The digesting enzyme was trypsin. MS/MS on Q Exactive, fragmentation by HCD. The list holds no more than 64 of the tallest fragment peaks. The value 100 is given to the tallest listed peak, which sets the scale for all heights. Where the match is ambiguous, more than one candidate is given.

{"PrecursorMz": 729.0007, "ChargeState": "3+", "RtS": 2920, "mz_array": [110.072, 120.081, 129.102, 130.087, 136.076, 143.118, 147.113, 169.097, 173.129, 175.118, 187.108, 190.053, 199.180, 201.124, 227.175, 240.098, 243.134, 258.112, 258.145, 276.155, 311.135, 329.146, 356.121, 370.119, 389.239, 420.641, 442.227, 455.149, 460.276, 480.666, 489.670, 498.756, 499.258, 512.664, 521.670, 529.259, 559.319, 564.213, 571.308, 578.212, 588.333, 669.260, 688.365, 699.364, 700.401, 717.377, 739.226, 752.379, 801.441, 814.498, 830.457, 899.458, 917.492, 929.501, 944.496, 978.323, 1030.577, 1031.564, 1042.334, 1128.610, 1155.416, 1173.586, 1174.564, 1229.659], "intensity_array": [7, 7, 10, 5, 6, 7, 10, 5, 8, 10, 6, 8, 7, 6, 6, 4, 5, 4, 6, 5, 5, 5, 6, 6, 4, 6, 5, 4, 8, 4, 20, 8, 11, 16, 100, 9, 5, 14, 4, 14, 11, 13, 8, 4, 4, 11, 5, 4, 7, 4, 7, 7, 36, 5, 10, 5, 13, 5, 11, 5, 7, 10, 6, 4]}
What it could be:
1. (+42.01)-M(+15.99)DHC(+57.02)HTSDLISLEQALEK - 99%
Calculated monoisotopic mass: 2183.9827 Da
Share of listed intensity explained: 64%
Bonds covered: 13 of 17
Neutral mass: 2183.980 Da
Order not fixed by the main ion series: D2-H5, S7-D8
What each peak is: 147.113: y1, 276.155: y2, 389.239: y3, 460.276: y4, 588.333: y5, 717.377: y6, 830.457: y7, 917.492: y8, 1030.577: y9, 190.053: b1, 739.226: b5, 370.119: b5²⁺, 420.641: b6²⁺, 1042.334: b8, 521.670: b8²⁺, 1155.416: b9, 578.212: b9²⁺, 129.102: y1-H2O, 130.087: y1-NH3, 258.145: y2-H2O, 571.308: y5-NH3, 699.364: y6-H2O, 455.149: b7-H2O²⁺, 512.664: b8-H2O²⁺, 669.260: b11-H2O²⁺, 173.129: int(IS-CO), 199.180: int(LI-CO), 201.124: int(IS), 227.175: int(LI), 243.134: int(LE), 311.135: int(EQA-H2O), 329.146: int(EQA), 442.227: int(LEQA), 110.072: imm H